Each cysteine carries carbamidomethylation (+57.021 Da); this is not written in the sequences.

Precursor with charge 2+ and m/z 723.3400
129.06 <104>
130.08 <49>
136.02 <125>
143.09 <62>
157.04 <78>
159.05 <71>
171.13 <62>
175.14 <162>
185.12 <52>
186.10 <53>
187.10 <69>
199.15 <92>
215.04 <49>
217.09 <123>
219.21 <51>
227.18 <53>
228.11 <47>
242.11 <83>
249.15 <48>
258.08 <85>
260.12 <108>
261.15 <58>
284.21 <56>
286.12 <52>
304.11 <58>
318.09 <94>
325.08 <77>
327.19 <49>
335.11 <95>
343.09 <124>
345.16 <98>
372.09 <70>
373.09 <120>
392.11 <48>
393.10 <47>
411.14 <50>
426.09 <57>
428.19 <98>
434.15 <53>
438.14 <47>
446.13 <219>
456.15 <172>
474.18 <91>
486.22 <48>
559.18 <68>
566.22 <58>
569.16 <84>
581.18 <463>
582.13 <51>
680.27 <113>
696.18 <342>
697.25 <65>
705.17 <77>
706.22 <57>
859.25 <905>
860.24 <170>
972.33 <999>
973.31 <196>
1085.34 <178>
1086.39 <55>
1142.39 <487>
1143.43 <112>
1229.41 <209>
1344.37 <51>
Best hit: TN(deam)SGLLYDFVCR
Assignment confidence: 99%
Could also be: -
Calculated monoisotopic mass: 1444.6657 Da
Error: -0.2 ppm
Neutral mass: 1444.665 Da
Peaks accounted for: 175.14 = y1 | 335.11 = y2 | 434.15 = y3 | 581.18 = y4 | 696.18 = y5 | 859.25 = y6 | 972.33 = y7 | 1085.34 = y8 | 1142.39 = y9 | 1229.41 = y10 | 1344.37 = y11 | 217.09 = b2 | 304.11 = b3 | 474.18 = b5 | 157.04 = y1-18 | 318.09 = y2-17 | 199.15 = b2-18 | 286.12 = b3-18 | 343.09 = b4-18 | 456.15 = b5-18 | 569.16 = b6-18 | 446.13 = a5 | 559.18 = a6 | 136.02 = immonium Y | 582.13 = y4 13C | 697.25 = y5 13C | 860.24 = y6 13C | 973.31 = y7 13C | 1086.39 = y8 13C | 1143.43 = y9 13C

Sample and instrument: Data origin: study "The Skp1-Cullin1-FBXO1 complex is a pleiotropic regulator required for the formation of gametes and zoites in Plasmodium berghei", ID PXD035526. The biological source of the sample is Plasmodium berghei anka. Experimental condition: strain: ANKA; extract: anti-HA co-immunoprecipitation. The fragment scans are low resolution (about ±0.5 m/z).